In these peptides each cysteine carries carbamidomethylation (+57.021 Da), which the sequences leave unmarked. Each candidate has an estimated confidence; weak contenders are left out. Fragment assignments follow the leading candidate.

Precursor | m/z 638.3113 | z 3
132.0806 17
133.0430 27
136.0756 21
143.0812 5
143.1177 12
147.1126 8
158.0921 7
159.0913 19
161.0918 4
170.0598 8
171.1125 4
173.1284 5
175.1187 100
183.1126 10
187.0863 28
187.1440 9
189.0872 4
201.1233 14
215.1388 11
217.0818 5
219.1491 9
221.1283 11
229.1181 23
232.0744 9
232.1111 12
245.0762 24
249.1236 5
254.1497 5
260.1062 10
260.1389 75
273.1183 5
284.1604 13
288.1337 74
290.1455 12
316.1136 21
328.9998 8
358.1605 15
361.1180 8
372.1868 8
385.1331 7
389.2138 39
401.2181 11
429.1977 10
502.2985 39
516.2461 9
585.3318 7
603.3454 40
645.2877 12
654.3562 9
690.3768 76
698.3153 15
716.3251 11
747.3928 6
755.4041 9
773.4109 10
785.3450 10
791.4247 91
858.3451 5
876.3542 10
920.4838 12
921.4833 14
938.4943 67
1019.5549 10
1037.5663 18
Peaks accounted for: 175.1187 -> y1; 290.1455 -> y2; 389.2138 -> y3; 502.2985 -> y4; 603.3454 -> y5; 690.3768 -> y6; 791.4247 -> y7; 938.4943 -> y8; 1037.5663 -> y9; 288.1337 -> b2; 401.2181 -> b3; 516.2461 -> b4; 645.2877 -> b5; 716.3251 -> b6; 876.3542 -> b7; 158.0921 -> y1-NH3; 273.1183 -> y2-NH3; 372.1868 -> y3-NH3; 585.3318 -> y5-H2O; 773.4109 -> y7-H2O; 920.4838 -> y8-H2O; 1019.5549 -> y9-H2O; 698.3153 -> b6-H2O; 858.3451 -> b7-H2O; 260.1389 -> a2; 161.0918 -> int TS-CO; 187.1440 -> int TL-CO; 189.0872 -> int TS; 201.1233 -> int LD-CO; 215.1388 -> int TL; 217.0818 -> int DE-CO; 221.1283 -> int FT-CO; 229.1181 -> int LD; 232.0744 -> int AC; 232.1111 -> int CV-CO; 245.0762 -> int DE; 249.1236 -> int FT; 260.1062 -> int CV; 316.1136 -> int DEA; 358.1605 -> int LDE; 361.1180 -> int EAC; 429.1977 -> int LDEA; 133.0430 -> immonium C(cam); 159.0913 -> immonium W; 921.4833 -> y8-H2O 13C
What it could be: {"TWLDEACVFTSTLVDR": "99%"}
Formula: C84H129N21O28S
Calculated mass: 1911.9037 Da
Backbone bonds with an ion: 14 of 15
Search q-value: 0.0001
Measured neutral mass: 1911.912 Da
Order taken from the database: T1-W2

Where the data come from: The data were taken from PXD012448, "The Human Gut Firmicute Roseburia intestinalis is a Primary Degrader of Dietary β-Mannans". Sampled organism(s): Roseburia intestinalis L1-82. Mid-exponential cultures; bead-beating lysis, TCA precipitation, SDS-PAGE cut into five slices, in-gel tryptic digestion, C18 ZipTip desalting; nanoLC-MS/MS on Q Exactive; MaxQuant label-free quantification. Digestion enzyme: trypsin. MS instrument: Q Exactive | fragmentation: HCD.